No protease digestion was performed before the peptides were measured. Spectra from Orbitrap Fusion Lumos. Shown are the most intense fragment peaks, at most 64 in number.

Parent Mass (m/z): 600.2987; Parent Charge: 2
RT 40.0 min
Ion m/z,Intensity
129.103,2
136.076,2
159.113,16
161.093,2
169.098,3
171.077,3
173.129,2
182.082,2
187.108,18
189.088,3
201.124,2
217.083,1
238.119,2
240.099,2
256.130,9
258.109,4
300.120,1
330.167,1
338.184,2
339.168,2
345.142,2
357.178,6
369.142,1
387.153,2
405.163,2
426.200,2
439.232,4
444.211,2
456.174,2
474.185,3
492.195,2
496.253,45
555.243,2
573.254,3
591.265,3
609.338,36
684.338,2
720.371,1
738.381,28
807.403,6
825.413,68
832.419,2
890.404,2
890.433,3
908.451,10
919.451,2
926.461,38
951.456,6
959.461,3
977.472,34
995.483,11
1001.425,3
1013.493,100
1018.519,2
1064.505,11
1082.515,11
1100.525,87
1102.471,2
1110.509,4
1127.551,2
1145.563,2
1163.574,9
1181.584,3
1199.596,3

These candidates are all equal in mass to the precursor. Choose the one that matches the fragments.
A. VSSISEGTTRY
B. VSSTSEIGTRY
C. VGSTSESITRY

Best fit: B
Ion types: b and y; matched: 8 for A, 13 for B and 5 for C.

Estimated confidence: 99%
Fragment matches: 182.082 [y1], 338.184 [y2], 439.232 [y3], 496.253 [y4], 609.338 [y5], 738.381 [y6], 825.413 [y7], 926.461 [y8], 1013.493 [y9], 1100.525 [y10], 187.108 [b2], 591.265 [b6], 1018.519 [b10], 720.371 [y6-H2O], 807.403 [y7-H2O], 908.451 [y8-H2O], 995.483 [y9-H2O], 1082.515 [y10-H2O], 169.098 [b2-H2O], 256.130 [b3-H2O], 357.178 [b4-H2O], 444.211 [b5-H2O], 573.254 [b6-H2O], 159.113 [a2], 1199.596 [precursor], 161.093 [internal ST-CO], 171.077 [internal ST-H2O], 189.088 [internal ST], 217.083 [internal SE], 330.167 [internal SEI], 405.163 [internal STSE], 136.076 [imm(Y)]